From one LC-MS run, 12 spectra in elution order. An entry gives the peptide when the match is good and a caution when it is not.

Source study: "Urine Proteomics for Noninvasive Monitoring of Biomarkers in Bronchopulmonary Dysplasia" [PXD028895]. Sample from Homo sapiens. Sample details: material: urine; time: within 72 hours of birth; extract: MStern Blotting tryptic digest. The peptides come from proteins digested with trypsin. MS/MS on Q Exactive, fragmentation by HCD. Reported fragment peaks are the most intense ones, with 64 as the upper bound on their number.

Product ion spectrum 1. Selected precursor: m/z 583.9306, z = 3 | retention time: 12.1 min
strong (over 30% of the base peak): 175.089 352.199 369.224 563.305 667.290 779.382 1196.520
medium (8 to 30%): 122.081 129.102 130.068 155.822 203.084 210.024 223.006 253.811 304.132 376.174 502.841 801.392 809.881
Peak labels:
* 369.224 = y3
* 563.305 = y5
* 779.382 = y7
* 1196.520 = y10
* 667.290 = y11²⁺
* 809.881 = y14²⁺
* 203.084 = b2
* 304.132 = b3
* 352.199 = y3-NH3
* 175.089 = a2
First choice: MATLHC[Carbamidomethyl]QESEGHPRP - very high, 99%
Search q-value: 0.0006

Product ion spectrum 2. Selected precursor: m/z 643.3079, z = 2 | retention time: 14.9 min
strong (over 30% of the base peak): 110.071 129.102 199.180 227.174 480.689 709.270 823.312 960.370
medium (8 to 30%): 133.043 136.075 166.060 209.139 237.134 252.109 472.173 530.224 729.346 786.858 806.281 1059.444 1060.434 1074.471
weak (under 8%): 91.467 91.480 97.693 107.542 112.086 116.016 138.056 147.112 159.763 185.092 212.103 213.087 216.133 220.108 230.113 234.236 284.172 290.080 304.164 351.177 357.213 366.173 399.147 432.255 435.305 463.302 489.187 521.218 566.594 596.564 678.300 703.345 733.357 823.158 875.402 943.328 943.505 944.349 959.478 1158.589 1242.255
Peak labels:
* 489.187 = y4
* 709.270 = y6
* 823.312 = y7
* 960.370 = y8
* 480.689 = y8²⁺
* 1059.444 = y9
* 530.224 = y9²⁺
* 227.174 = b2
* 463.302 = b4
* 806.281 = y7-NH3
* 472.173 = y8-NH3²⁺
* 521.218 = y9-H2O²⁺
* 199.180 = a2
* 435.305 = a4
* 209.139 = VH-CO internal
* 237.134 = VH internal
* 252.109 = HN internal
* 351.177 = VHN internal
* 110.071 = H immonium
* 112.086 = R-NH3 immonium
* 133.043 = C(cam) immonium
* 136.075 = Y immonium
First choice: LIVHNGYC[Carbamidomethyl]D[Dehydrated]GR - high, 85%
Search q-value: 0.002

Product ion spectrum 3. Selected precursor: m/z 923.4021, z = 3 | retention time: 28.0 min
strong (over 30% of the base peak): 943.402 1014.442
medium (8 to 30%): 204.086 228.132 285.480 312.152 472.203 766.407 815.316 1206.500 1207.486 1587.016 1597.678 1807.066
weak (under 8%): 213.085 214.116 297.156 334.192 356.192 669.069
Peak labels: none made
First choice: unknown

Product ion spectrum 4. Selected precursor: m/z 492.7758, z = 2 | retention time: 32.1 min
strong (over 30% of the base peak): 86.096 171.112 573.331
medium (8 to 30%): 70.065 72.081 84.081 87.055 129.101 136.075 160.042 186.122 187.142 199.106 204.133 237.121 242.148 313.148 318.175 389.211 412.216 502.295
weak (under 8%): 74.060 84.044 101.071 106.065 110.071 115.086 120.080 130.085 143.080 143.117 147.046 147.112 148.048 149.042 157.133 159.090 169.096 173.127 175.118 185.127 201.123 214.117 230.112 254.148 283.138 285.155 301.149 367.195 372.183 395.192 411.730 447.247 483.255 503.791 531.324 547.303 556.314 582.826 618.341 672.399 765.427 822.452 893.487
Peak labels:
* 147.112 = y1
* 204.133 = y2
* 318.175 = y3
* 389.211 = y4
* 502.295 = y5
* 573.331 = y6
* 672.399 = y7
* 199.106 = b2
* 313.148 = b3
* 412.216 = b4
* 483.255 = b5
* 129.101 = y1-H2O
* 130.085 = y1-NH3
* 186.122 = y2-H2O
* 301.149 = y3-NH3
* 372.183 = y4-NH3
* 395.192 = b4-NH3
* 171.112 = a2
* 285.155 = a3
* 157.133 = AL-CO internal
* 185.127 = AL internal
* 214.117 = NV internal
* 72.081 = V immonium
* 84.081 = K-NH3 immonium
* 86.096 = L/I immonium
* 87.055 = N immonium
First choice: [Formyl]-GINVALANGK - high, 85%
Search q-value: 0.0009

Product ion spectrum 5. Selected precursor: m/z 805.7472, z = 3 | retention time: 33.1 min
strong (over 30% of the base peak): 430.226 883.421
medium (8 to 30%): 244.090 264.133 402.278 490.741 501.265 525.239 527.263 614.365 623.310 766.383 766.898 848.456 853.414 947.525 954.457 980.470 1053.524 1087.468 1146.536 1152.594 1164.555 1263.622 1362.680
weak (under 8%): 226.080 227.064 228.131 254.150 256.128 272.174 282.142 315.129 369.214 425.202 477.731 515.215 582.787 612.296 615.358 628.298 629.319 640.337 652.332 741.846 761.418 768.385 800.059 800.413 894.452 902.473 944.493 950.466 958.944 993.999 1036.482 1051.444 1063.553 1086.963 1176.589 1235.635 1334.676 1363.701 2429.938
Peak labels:
* 430.226 = y4
* 501.265 = y5
* 629.319 = y6
* 766.383 = y7
* 853.414 = y8
* 954.457 = y9
* 477.731 = y9²⁺
* 1053.524 = y10
* 527.263 = y10²⁺
* 1152.594 = y11
* 766.898 = y15²⁺
* 256.128 = b2
* 369.214 = b3
* 640.337 = b5
* 768.385 = b6
* 883.421 = b7
* 980.470 = b8
* 490.741 = b8²⁺
* 1164.555 = b10
* 582.787 = b10²⁺
* 1263.622 = b11
* 1362.680 = b12
* 612.296 = y6-NH3
* 1036.482 = y10-NH3
* 623.310 = b5-NH3
* 1146.536 = b10-H2O
* 228.131 = a2
* 1235.635 = a11
* 800.059 = p-NH3³⁺
* 244.090 = QD internal
* 264.133 = PPS-H2O internal
* 282.142 = PPS internal
* 515.215 = DRQD internal
First choice: [Formyl]-NILDRQDPPSVVVTSHQAPGEK - high, 85%
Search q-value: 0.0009

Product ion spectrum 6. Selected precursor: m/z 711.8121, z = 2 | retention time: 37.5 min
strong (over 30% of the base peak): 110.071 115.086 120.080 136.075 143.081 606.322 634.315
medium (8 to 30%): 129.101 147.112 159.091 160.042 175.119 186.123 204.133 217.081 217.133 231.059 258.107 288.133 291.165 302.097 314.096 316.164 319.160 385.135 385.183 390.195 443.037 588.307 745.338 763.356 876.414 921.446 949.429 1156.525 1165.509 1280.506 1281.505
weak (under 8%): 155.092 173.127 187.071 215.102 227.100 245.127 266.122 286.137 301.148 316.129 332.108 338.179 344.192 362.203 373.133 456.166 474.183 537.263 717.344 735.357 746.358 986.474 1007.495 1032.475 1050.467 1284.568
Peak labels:
* 147.112 = y1
* 204.133 = y2
* 319.160 = y3
* 390.195 = y4
* 537.263 = y5
* 634.315 = y6
* 763.356 = y7
* 949.429 = y8
* 1165.509 = y10
* 143.081 = b2
* 258.107 = b3
* 373.133 = b4
* 474.183 = b5
* 129.101 = y1-H2O
* 186.123 = y2-H2O
* 301.148 = y3-H2O
* 1032.475 = y9-H2O
* 456.166 = b5-H2O
* 115.086 = a2
* 187.071 = AD internal
* 217.081 = DT internal
* 217.133 = PF-CO internal
* 227.100 = EP internal
* 231.059 = DD internal
* 245.127 = PF internal
* 288.133 = TW internal
* 302.097 = ADD internal
* 314.096 = DDT-H2O internal
* 316.129 = WE internal
* 316.164 = PFA internal
* 332.108 = DDT internal
* 120.080 = F immonium
* 159.091 = W immonium
First choice: AADDTWEPFAS[Formyl]GK - high, 90%
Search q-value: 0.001

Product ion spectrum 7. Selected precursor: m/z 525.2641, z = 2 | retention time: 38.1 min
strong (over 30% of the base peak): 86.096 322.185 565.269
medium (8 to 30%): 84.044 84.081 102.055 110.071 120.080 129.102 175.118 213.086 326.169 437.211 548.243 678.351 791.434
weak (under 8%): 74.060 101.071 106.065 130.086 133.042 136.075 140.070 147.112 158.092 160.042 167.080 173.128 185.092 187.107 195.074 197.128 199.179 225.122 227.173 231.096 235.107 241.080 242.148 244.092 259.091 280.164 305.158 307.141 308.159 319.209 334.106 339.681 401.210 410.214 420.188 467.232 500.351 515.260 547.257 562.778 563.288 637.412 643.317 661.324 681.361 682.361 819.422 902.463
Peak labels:
* 175.118 = y1
* 322.185 = y2
* 437.211 = y3
* 565.269 = y4
* 678.351 = y5
* 339.681 = y5²⁺
* 791.434 = y6
* 259.091 = b2
* 158.092 = y1-NH3
* 305.158 = y2-NH3
* 420.188 = y3-NH3
* 547.257 = y4-H2O
* 548.243 = y4-NH3
* 661.324 = y5-NH3
* 241.080 = b2-H2O
* 231.096 = a2
* 199.179 = LL-CO internal
* 227.173 = LL internal
* 242.148 = LQ internal
* 244.092 = QD internal
* 74.060 = T immonium
* 84.044 = E-H2O immonium
* 86.096 = L/I immonium
* 101.071 = Q immonium
* 102.055 = E immonium
* 120.080 = F immonium
First choice: [Formyl]-ETLLQDFR - moderate, 70%; else ET[Formyl]LLQDFR - very low, 20%
Localization is not certain.

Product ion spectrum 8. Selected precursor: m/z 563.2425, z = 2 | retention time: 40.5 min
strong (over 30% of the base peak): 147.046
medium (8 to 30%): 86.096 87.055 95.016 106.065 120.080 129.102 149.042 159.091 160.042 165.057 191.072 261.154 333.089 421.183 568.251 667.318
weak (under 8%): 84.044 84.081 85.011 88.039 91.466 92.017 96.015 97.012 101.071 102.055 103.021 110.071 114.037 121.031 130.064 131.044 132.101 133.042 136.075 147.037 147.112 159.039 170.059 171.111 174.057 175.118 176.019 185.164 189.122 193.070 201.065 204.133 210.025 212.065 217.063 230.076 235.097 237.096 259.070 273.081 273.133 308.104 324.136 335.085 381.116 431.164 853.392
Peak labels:
* 147.112 = y1
* 204.133 = y2
* 261.154 = y3
* 421.183 = y4
* 568.251 = y5
* 667.318 = y6
* 853.392 = y7
* 159.039 = b1
* 273.081 = b2
* 129.102 = y1-H2O
* 131.044 = a1
* 431.164 = a3
* 84.081 = K-NH3 immonium
* 87.055 = N immonium
* 88.039 = D immonium
* 120.080 = F immonium
* 133.042 = C(cam) immonium
* 159.091 = W immonium
First choice: [Carbamyl]-DNWVFC[Carbamidomethyl]GGK - high, 90%
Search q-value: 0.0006

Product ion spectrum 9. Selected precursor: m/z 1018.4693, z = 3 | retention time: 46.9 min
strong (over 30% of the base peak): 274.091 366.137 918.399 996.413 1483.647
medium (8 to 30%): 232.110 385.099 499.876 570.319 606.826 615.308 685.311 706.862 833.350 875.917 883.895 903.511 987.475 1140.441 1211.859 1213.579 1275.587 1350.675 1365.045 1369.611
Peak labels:
* 833.350 = y6
* 996.413 = y7
* 1369.611 = y10
* 685.311 = y10²⁺
* 1483.647 = y12
* 875.917 = y15²⁺
* 918.399 = b7
* 232.110 = a2
First choice: C[Carbamidomethyl]VVMYHQPTANPGLGGPYLYQWNDDR with an M+2 precursor - low, 60%

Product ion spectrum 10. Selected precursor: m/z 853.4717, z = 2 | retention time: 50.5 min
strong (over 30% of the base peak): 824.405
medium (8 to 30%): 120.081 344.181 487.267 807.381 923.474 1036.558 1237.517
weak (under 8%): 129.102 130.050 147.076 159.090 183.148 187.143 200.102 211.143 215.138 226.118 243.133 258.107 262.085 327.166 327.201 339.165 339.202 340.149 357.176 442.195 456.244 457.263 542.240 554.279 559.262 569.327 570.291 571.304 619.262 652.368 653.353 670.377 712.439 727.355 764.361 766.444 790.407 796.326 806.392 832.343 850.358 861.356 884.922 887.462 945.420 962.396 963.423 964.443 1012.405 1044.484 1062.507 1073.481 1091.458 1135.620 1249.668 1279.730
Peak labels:
* 559.262 = y5
* 727.355 = y7
* 824.405 = y8
* 923.474 = y9
* 1036.558 = y10
* 1135.620 = y11
* 1249.668 = y12
* 215.138 = b2
* 344.181 = b3
* 457.263 = b4
* 571.304 = b5
* 670.377 = b6
* 542.240 = y5-NH3
* 806.392 = y8-H2O
* 807.381 = y8-NH3
* 554.279 = b5-NH3
* 652.368 = b6-H2O
* 653.353 = b6-NH3
* 766.444 = b7-NH3
* 187.143 = a2
* 243.133 = LE internal
* 327.201 = LNV internal
* 339.165 = ELN-H2O internal
* 357.176 = ELN internal
* 456.244 = ELNV internal
First choice: TLELNVLVPPAPPSCR - very high, 99%
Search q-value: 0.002

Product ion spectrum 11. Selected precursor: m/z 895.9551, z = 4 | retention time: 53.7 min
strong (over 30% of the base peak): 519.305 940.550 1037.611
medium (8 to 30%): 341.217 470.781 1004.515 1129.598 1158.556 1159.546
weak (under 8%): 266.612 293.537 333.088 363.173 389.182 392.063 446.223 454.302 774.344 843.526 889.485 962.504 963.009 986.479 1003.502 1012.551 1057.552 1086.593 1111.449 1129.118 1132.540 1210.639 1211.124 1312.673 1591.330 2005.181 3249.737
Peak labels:
* 940.550 = y8
* 470.781 = y8²⁺
* 1037.611 = y9
* 519.305 = y9²⁺
* 889.485 = y16²⁺
* 963.009 = y17²⁺
* 1012.551 = y18²⁺
* 1129.598 = y20²⁺
* 1211.124 = y21²⁺
* 341.217 = b3
* 454.302 = b4
First choice: LLNLDGTC[Carbamidomethyl]ADSYSFVFSRDPN[Deamidated]GLPPEAQKIVR - high, 90%

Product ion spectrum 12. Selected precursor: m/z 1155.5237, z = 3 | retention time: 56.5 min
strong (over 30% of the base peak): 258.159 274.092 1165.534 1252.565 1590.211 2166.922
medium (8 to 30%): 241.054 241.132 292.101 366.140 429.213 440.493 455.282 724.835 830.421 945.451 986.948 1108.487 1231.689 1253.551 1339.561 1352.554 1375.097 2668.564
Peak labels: none made
First choice: unknown